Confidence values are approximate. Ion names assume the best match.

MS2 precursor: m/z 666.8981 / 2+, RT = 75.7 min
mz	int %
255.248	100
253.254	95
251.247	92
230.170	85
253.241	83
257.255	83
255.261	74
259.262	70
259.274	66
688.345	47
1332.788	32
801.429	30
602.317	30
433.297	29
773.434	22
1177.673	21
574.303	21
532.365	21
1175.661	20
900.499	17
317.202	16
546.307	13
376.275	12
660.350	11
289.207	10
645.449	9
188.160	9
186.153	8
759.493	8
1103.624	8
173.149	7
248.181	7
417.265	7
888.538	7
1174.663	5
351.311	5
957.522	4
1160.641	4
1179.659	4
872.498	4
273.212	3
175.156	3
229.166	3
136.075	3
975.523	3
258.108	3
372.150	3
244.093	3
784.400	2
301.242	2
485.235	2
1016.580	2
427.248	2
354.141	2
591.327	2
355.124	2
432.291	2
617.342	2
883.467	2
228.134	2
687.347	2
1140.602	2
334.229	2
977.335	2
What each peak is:
* 230.170 = whole tag
* 688.345 = b4
* 1332.788 = precursor
* 801.429 = b5
* 433.297 = y2
* 773.434 = a5
* 574.303 = b3
* 532.365 = y3
* 900.499 = b6
* 317.202 = b1
* 546.307 = a3
* 376.275 = y1
* 660.350 = a4
* 289.207 = a1
* 645.449 = y4
* 759.493 = y5
* 417.265 = a2
* 888.538 = y6
* 957.522 = b7
* 872.498 = a6
* 372.150 = QEN internal
* 784.400 = b5-NH3
* 485.235 = QENL internal
* 427.248 = b2-H2O
* 354.141 = QEN-H2O internal
* 883.467 = b6-NH3
Candidate peptides:
1) [+229.1629]-SQENLVGK[+229.1629] (confidence 99%)
Chemical formula: C52[13C]8H103N13[15N]2O18
Matched intensity: 33%
Backbone bonds with an ion: 7 of 7
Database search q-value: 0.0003
Observed mass: 1331.782 Da

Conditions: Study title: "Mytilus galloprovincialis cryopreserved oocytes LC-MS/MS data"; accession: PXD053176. Organism of origin: Mytilus galloprovincialis. Conditions of this sample: material: oocytes; multiplexed conditions: seawater control, DMSO 1.5 M, ethylene glycol 1.5 M, each cryoprotectant with flash freezing or monitored slow freezing; fraction: 4. The digesting enzyme was trypsin. Acquisition instrument: LTQ Orbitrap Elite.